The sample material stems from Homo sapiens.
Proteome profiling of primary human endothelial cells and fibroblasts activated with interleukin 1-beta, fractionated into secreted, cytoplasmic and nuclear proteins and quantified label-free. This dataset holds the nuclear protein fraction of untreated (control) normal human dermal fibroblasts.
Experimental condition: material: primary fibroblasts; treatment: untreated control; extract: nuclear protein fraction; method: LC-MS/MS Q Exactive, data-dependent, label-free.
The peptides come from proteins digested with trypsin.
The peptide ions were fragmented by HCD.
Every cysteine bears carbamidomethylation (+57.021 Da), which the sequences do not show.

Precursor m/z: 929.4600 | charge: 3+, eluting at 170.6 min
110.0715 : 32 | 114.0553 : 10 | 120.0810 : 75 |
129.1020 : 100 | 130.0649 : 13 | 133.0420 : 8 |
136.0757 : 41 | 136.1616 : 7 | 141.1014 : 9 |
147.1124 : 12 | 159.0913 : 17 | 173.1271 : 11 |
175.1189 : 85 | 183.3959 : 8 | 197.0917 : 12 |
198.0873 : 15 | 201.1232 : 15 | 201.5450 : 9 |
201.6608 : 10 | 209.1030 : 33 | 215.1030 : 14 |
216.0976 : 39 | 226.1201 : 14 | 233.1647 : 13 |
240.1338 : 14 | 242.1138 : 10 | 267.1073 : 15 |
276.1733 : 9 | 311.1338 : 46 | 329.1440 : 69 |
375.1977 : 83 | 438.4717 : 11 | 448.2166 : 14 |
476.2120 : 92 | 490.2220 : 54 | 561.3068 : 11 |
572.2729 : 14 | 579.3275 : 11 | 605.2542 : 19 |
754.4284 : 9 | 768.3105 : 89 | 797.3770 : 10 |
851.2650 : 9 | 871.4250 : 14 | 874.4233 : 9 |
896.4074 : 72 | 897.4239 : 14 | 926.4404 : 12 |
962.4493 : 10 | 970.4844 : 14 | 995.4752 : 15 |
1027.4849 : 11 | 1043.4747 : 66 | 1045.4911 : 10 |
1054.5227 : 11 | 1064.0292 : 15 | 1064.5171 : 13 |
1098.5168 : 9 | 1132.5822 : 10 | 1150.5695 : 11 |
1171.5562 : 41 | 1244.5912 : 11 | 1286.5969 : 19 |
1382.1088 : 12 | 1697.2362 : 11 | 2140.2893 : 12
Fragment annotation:
- y1 +R, 175.12
- y3 +AE, 375.20
- y4 +D, 490.22
- y5 +D, 605.25
- y6 +Y, 768.31
- y7 +K, 896.41
- y8 +F, 1043.47
- y9 +K, 1171.56
- y10 +D, 1286.60
- y15(2+), 995.48
- y16(2+) +H, 1064.03
- b1 +(+42.01)-A, 114.06
- b2 +T, 215.10
- b3 +N, 329.14
- b4 +F, 476.21
- b8, 926.44
- b9 +K, 1054.52
- b2-18, 197.09
- b3-18, 311.13
- b5-17, 572.27
- b10-17, 1150.57
- a4, 448.22
- internal TN-18, 198.09
- internal AH, 209.10
- internal TN, 216.10
- internal HE, 267.11
- immonium H, 110.07
- immonium F, 120.08
- immonium Y, 136.08
- immonium W, 159.09
Leading candidate: (+42.01)-ATNFLAHEKIWFDKFKYDDAER
Estimated confidence: 0.99
Chemical formula: C130H184N32O37
Error: +2.9 ppm
Share of listed intensity explained: 70%
Bond coverage: 17 of 21
Protein's organism: Homo sapiens
Order taken from the database: L5-A6, I10-F12, A20-E21